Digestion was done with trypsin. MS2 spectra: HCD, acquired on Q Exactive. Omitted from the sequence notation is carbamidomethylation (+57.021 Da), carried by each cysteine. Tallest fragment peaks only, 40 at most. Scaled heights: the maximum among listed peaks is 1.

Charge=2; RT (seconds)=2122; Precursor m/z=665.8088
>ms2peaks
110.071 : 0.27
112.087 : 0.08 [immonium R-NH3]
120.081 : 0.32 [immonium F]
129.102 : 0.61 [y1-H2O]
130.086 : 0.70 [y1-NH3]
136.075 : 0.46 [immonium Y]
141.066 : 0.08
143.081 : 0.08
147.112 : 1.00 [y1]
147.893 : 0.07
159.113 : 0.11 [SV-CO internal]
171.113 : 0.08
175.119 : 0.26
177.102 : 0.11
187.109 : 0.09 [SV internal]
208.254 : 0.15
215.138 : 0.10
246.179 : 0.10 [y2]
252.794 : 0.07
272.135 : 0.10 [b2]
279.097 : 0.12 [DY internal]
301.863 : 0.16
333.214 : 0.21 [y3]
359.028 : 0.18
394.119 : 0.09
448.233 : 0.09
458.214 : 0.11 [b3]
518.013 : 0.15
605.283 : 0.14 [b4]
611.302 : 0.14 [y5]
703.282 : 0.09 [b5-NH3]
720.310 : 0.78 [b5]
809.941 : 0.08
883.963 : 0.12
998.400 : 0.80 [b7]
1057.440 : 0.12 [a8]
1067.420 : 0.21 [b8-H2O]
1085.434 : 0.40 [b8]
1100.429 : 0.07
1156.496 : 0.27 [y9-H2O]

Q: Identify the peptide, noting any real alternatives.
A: RDWFDYDSVK
Certainty: very high, 99%

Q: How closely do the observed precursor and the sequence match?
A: We calculate m/z 665.8068, so the error is +3.1 ppm.